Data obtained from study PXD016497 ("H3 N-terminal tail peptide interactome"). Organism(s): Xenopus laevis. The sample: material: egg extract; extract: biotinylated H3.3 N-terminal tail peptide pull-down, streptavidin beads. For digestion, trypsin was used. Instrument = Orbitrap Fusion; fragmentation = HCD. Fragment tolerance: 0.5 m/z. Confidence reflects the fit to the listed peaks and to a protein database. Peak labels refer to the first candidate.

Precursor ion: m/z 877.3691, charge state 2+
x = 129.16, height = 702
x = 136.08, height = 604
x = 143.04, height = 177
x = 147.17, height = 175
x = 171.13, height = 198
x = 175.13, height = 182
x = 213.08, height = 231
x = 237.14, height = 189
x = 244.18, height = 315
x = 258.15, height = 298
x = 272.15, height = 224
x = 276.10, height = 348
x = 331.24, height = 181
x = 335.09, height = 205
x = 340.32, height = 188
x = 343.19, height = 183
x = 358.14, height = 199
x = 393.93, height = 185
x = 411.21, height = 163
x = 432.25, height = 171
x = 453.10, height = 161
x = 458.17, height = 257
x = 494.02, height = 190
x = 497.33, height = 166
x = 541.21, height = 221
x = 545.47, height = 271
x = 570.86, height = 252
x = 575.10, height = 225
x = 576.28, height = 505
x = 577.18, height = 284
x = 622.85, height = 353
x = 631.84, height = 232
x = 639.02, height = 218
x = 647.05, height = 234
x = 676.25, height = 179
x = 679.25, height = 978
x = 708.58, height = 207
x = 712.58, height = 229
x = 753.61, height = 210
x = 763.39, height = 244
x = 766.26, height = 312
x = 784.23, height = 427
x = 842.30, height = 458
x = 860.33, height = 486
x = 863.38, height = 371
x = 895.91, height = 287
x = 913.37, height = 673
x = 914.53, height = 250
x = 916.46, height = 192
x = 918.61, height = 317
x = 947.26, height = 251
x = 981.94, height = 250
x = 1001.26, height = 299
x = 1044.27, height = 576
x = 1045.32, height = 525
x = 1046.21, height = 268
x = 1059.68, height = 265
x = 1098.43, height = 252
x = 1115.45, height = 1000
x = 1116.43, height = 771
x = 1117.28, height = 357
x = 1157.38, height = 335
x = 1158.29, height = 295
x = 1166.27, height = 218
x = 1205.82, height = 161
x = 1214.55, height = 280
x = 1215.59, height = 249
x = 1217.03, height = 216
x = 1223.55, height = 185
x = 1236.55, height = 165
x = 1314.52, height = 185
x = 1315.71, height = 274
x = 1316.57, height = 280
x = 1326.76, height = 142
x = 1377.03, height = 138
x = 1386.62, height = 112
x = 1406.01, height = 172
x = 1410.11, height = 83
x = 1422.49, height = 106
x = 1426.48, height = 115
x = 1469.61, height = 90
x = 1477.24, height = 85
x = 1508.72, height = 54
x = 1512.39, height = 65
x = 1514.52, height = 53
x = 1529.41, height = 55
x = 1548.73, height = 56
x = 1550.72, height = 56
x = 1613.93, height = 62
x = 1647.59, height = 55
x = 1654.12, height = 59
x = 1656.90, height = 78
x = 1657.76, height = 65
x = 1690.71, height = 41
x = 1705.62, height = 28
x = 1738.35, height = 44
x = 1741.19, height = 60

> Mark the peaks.
129.16 y1-H2O; 136.08 Y immonium; 147.17 y1; 258.15 b3-H2O; 276.10 b3; 358.14 y3-NH3; 411.21 a4; 432.25 y4; 576.28 y6; 679.25 y7; 842.30 y8; 913.37 y9; 914.53 y9 isotope; 1044.27 y10; 1098.43 y11-NH3; 1115.45 y11; 1116.43 y11 isotope; 1214.55 y12; 1215.59 y12 isotope; 1315.71 y13; 1316.57 y13 isotope

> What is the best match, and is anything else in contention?
1) SGMYTVAMAYCGSGNNK	0.99

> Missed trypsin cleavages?
No missed cleavages.